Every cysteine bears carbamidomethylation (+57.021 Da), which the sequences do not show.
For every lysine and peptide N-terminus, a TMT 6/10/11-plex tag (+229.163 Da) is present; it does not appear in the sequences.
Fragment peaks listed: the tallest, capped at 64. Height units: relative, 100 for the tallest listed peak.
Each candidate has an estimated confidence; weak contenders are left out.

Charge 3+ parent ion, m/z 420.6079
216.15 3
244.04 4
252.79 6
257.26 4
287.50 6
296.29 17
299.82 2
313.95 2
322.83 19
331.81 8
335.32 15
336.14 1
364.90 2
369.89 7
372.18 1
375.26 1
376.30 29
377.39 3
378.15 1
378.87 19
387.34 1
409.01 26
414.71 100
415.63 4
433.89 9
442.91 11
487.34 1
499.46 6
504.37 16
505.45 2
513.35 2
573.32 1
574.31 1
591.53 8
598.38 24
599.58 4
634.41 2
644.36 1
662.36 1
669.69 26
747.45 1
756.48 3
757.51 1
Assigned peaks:
376.30  y1
504.37  y2
252.79  y2 2+
591.53  y3
296.29  y3 2+
331.81  y4 2+
499.46  b3
598.38  b4
299.82  b4 2+
669.69  b5
335.32  b5 2+
756.48  b6
378.87  b6 2+
442.91  b7 2+
322.83  y4-H2O 2+
369.89  b6-H2O 2+
433.89  b7-H2O 2+
414.71  prec-H2O 3+
377.39  y1 13C
505.45  y2 13C
757.51  b6 13C
Shortlist:
1) VGLVASQK | 0.99
PTMs: only the fixed ones; Elemental formula: C51[13C]8H104N12[15N]2O15; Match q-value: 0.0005; Source protein: Lysosomal acid glucosylceramidase (GBA1, P04062); Location: 473-480; Protein's organism: Homo sapiens; Observed mass: 1258.802 Da; Stretches of unproven order: V1-L3

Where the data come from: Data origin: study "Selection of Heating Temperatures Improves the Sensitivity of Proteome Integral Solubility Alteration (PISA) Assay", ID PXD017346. Organism(s): Homo sapiens. The study evaluates how the choice of heating temperatures affects the sensitivity of the proteome integral solubility alteration (PISA) thermal shift assay. Human cell line lysate was treated with a ligand (here 10 mM NAD) or control, heated at selected temperatures (52 and 54 °C), and the soluble fractions were compared by TMT-based quantitative proteomics. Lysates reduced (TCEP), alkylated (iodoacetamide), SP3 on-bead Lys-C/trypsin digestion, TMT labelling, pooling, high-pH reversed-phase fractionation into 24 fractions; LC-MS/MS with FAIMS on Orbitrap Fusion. Experimental condition: material: cell line lysate. Proteolysis was carried out with trypsin. Acquired on Orbitrap Fusion with CID. Expect fragment mass errors of up to 0.5 m/z.